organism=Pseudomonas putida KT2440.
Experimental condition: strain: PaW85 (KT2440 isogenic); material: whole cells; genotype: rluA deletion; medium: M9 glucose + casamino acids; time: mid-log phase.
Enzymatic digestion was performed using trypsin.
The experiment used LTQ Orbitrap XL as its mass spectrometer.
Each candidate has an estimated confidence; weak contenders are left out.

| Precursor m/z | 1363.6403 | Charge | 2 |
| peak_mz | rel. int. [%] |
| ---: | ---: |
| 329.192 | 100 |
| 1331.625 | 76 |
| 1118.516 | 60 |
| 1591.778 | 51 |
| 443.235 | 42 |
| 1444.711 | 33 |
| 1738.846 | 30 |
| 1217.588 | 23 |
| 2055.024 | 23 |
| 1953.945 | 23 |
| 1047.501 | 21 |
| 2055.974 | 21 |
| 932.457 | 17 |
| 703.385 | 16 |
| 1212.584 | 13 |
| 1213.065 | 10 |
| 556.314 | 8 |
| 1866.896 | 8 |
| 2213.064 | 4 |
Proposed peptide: TSNPNSATSQFFINVADNDFLNPGR
Conf.: 0.99
Mods: none
Chemical formula: C118H176N34O41
Error: -2.6 ppm
Matched intensity: 87%
Cleavages seen: 15 of 24
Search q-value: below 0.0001
Organism: Pseudomonas putida
Order not fixed by the main ion series: T1-N3, P4-N5, S6-T8, A16-D17, N18-D19, P23-R25
Assignments: 329.19 is y3, 443.24 is y4, 556.31 is y5, 703.39 is y6, 932.46 is y8, 1118.52 is y10, 1212.58 is y22++, 1217.59 is y11, 1331.63 is y12, 1444.71 is y13, 1591.78 is y14, 1738.85 is y15, 1866.90 is y16, 1953.95 is y17, 2213.06 is y20